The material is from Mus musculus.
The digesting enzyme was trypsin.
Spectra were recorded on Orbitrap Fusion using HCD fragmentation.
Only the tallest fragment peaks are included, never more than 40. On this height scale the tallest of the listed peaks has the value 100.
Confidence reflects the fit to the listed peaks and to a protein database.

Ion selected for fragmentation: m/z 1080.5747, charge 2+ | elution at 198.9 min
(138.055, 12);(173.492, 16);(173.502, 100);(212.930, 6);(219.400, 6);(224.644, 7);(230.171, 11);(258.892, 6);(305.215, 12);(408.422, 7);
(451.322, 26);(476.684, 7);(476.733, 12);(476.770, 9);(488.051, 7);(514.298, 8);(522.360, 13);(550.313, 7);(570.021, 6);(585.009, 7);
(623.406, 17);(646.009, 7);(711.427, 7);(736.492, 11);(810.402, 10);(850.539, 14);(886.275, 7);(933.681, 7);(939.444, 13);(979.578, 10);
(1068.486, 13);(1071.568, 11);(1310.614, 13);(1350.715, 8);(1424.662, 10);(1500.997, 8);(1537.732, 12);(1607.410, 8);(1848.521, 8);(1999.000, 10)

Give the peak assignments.
305.215 = whole tag | 451.322 = y1 | 522.360 = y2 | 550.313 = b3 | 623.406 = y3 | 736.492 = y4 | 810.402 = b5 | 850.539 = y5 | 939.444 = b6 | 979.578 = y6 | 1068.486 = b7 | 1071.568 = prec-H2O(2+) | 1310.614 = b9 | 1424.662 = b10 | 1537.732 = b11

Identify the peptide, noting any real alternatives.
[TMTpro]-GSTMEEELENITAK[TMTpro] - 99%

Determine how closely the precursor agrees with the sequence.
Calculation gives m/z 1080.5711, hence an error of +3.3 ppm.

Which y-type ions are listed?
y1, y2, y3, y4, y5 and y6.